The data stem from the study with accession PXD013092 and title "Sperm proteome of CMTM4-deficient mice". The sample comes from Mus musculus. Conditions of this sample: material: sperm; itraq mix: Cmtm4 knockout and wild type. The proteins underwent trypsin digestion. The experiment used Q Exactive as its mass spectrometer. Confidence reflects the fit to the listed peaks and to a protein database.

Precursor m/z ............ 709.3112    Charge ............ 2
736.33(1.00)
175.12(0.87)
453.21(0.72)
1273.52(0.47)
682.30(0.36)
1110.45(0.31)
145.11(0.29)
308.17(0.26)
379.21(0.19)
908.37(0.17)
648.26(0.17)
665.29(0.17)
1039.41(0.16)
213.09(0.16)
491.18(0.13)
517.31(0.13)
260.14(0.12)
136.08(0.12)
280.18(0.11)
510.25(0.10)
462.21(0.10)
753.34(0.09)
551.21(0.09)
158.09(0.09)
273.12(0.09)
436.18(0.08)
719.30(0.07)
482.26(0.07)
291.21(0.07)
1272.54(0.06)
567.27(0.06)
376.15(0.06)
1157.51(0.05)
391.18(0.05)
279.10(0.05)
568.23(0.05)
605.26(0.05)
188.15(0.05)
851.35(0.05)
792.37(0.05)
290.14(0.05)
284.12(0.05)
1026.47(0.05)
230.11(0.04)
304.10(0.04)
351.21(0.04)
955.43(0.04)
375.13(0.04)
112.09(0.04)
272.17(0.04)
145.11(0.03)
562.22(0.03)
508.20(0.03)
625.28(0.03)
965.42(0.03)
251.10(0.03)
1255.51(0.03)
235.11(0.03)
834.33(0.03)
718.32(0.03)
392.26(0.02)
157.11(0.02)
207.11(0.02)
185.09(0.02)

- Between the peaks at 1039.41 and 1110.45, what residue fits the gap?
  The gap amounts to 71.04; the matching residue is alanine (A) at residue mass 71.04.

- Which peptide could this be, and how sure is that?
  1. [+144.1021]-YAMGDAPDYDR: 99%

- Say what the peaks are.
  736.33  y6
175.12  y1
453.21  y3
682.30  b5
1110.45  y10
145.11  whole tag
308.17  b1
379.21  b2
908.37  y8
648.26  y5-NH3
665.29  y5
1039.41  y9
213.09  internal-PD
491.18  internal-PDYD
136.08  imm Y
280.18  a1
510.25  b3
753.34  b6
551.21  y4-NH3
158.09  y1-NH3
273.12  y2-NH3
436.18  y3-NH3
719.30  y6-NH3
482.26  a3
567.27  b4
376.15  internal-PDY
279.10  internal-DY
568.23  y4
851.35  y7
290.14  y2
284.12  internal-DAP
304.10  internal-MGD
351.21  a2
375.13  internal-AMGD
112.09  imm R-NH3
965.42  b8
251.10  internal-DY-CO
834.33  y7-NH3
718.32  y6-H2O
157.11  y1-H2O
185.09  internal-PD-CO

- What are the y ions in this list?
  y1, y2, y3, y4, y5, y6, y7, y8, y9 and y10.